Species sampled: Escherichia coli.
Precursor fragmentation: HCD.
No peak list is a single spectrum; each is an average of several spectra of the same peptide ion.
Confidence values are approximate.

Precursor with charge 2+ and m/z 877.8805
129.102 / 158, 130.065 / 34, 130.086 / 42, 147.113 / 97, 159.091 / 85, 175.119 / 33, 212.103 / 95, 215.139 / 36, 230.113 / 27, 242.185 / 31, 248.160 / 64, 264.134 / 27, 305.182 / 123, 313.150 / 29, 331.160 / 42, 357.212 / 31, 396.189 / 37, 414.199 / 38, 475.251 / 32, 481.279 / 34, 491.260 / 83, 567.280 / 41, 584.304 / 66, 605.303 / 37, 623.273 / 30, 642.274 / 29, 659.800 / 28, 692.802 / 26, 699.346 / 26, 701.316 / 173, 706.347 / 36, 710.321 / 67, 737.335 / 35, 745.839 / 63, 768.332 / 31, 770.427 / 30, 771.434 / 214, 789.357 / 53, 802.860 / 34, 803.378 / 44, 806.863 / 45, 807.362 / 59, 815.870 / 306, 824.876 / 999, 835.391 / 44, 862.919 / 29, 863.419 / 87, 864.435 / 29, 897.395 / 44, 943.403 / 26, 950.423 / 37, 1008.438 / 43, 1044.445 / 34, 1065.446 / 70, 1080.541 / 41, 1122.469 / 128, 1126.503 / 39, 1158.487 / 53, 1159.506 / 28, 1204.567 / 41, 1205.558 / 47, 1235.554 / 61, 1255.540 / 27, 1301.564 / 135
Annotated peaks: y1 147.113, y2 248.160, y3 305.182, y4 491.260, y5 605.303, y6 706.347, y7 835.391, y8 950.423, y9 1065.446, y10 1122.469, y11 1235.554, b3 230.113, y1-H2O 129.102, y1-NH3 130.086, b3-H2O 212.103, W immonium 159.091
Assignment: ASAS[Propionyl]M[Oxidation]IGDDETNWGTK (99%)
Chemical formula: C72H111N19O30S
Calculated mass: 1753.7465 Da
Matched intensity: 25%
Cleavages seen: 12 of 15
Order not fixed by the main ion series: A1-A3, S4-M5